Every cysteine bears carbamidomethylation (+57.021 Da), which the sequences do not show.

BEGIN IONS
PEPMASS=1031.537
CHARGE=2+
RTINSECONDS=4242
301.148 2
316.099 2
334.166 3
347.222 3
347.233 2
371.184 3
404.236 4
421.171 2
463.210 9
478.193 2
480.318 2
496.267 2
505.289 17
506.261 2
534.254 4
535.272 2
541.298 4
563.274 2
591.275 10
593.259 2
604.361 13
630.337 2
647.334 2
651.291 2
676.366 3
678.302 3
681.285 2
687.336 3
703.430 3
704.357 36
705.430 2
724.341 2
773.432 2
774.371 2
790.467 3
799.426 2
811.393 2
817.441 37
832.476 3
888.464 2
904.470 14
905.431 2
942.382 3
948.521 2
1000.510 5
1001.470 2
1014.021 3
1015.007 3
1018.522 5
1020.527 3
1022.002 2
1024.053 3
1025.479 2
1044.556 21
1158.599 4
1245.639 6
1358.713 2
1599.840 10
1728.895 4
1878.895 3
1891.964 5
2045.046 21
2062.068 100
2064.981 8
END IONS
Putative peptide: GIYEQLLSNPDEVVTGTVK
Probability correct: 99%
Mods: none
Calculated monoisotopic mass: 2061.0630 Da
Matched intensity: 74%
Backbone bonds with an ion: 13 of 18
Peak identities:
- y3, 347.233
- int YEQ, 421.171
- b4, 463.210
- y5, 505.289
- int IYEQ, 534.254
- b5, 591.275
- y6, 604.361
- a6, 676.366
- b6-NH3, 687.336
- y7, 703.430
- b6, 704.357
- b7-H2O, 799.426
- b7, 817.441
- y8, 832.476
- b8, 904.470
- b9-H2O, 1000.510
- b9, 1018.522
- y10, 1044.556
- y11, 1158.599
- y12, 1245.639
- y13, 1358.713
- y15, 1599.840
- y16, 1728.895
- y17, 1891.964
- p, 2062.068

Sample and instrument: Digestion was done with trypsin.